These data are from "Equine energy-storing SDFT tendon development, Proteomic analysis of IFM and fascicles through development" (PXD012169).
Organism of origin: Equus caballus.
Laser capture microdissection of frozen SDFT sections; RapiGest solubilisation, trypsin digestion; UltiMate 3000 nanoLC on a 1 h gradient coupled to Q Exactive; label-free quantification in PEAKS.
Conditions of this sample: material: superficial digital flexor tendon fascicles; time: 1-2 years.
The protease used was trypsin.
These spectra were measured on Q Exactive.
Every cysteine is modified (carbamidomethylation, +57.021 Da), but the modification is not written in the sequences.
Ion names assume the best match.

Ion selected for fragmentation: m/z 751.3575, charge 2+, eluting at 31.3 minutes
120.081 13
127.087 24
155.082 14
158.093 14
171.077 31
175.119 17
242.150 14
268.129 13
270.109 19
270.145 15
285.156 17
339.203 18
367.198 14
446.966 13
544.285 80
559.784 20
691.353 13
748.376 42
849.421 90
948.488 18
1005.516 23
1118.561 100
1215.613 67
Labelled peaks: 120.081 imm F, 127.087 internal-GP-CO, 155.082 internal-GP, 158.093 y1-NH3, 171.077 internal-P[Oxidation]G, 175.119 y1, 268.129 internal-GPP[Oxidation], 270.145 internal-P[Oxidation]GV, 367.198 internal-PP[Oxidation]GV, 544.285 y6, 559.784 y12^2+, 691.353 y7, 748.376 y8, 849.421 y9, 948.488 y10, 1005.516 y11, 1118.561 y12, 1215.613 y13
Candidate: GDGGPP[Oxidation]GVTGFP[Oxidation]GAAGR
Probability correct: 0.75
Close rivals: something unlisted [0.25]
Observed mass: 1500.700 Da